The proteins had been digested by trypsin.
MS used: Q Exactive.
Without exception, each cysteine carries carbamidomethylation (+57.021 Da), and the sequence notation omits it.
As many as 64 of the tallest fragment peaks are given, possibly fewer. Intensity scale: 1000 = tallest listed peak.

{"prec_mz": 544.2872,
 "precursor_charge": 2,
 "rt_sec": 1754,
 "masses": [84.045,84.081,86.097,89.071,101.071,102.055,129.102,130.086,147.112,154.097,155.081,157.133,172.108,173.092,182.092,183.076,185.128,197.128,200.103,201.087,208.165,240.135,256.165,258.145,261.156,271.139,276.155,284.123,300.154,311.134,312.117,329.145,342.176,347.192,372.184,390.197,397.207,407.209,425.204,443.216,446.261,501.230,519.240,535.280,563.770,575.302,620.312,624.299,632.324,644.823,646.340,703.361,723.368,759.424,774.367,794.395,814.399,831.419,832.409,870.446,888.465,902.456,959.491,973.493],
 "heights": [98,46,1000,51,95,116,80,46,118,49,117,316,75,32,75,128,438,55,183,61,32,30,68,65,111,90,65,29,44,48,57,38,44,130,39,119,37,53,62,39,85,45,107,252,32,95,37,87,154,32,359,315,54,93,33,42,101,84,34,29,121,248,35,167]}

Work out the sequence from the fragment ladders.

Precursor: m/z 544.2872; charge: 2+; neutral mass: 1086.560 Da.

y ions read from the C-terminal end; the starting point is water plus a proton (19.018):
y1 147.112: +128.094 = K
y2 276.155: +129.043 = E
y3 347.192: +71.037 = A
y4 446.261: +99.069 = V
y5 575.302: +129.041 = E
y6 646.340: +71.038 = A
y7 759.424: +113.084 = L/I
y8 888.465: +129.041 = E
Step from the last y ion to MH+: 199.10 = maybe A + Q; order not shown

In the b series, reading runs from the N-terminus and begins at a proton (1.007):
b2 200.103: +199.096 = maybe A + Q; order not shown
b3 329.145: +129.042 = E

That gives [199.096 Da]ELAEVAEK; these steps do not settle the rest. Read L as L or I.

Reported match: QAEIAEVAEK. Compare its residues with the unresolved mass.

QA weighs 199.096, for the gap of 199.096.
Total: 1086.556 Da calculated, 1086.560 Da from the precursor.

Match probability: 99%
Peak labels: immonium E-H2O at 84.045, immonium K-NH3 at 84.081, immonium L/I at 86.097, a1 at 101.071, immonium E at 102.055, y1-H2O at 129.102, y1-NH3 at 130.086, y1 at 147.112, a2 at 172.108, int. AE-CO at 173.092, b2-H2O at 182.092, b2-NH3 at 183.076, b2 at 200.103, int. AE at 201.087, y2-H2O at 258.145, y2 at 276.155, int. AEV at 300.154, b3-H2O at 311.134, b3-NH3 at 312.117, b3 at 329.145, y3 at 347.192, b4-NH3 at 425.204, int. EIAE at 443.216, y4 at 446.261, precursor-H2O^2 at 535.280, y5 at 575.302, b6-H2O at 624.299, y6 at 646.340, b7-H2O at 723.368, y7 at 759.424, y8 at 888.465
Likely interfering peptide: IAAQALEEGGK, 2+, precursor 543.79. Ions: b2 at 185.128, b3 at 256.165, y3 at 261.156, y4 at 390.197, y5 at 519.240, y6 at 632.324, y7 at 703.361, y8 at 831.419, y9 at 902.456, y10 at 973.493